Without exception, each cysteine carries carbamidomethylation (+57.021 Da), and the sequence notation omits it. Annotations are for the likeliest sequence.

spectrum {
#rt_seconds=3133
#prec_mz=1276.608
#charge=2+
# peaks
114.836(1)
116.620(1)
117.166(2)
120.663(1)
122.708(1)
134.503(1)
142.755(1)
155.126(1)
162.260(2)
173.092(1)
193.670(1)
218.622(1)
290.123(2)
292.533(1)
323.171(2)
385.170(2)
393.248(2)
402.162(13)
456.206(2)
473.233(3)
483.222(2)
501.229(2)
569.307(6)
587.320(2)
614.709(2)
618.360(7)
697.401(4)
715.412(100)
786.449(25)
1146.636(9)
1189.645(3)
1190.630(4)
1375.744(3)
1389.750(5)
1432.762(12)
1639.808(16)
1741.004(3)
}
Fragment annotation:
715.412 y6
786.449 y7
402.162 b4
1432.762 y13
618.360 y5
569.307 int PPQFV
473.233 a5
1375.744 y12
1189.645 y10
483.222 b5-H2O
393.248 y3
323.171 int PPQ
501.229 b5
173.092 b2
Likeliest peptide: ATNDVGSDTCVGSVTMK(+43.01)APPQFVK
Conf.: uncertain, 40%
Measured neutral mass: 2551.201 Da

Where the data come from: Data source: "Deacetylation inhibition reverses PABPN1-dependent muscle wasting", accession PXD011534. The material is from Mus musculus. Sample conditions: genotype: PABPN1 knockdown (shRNA); extract: acetyl-lysine peptide enrichment. Enzyme: trypsin. Run on Q Exactive.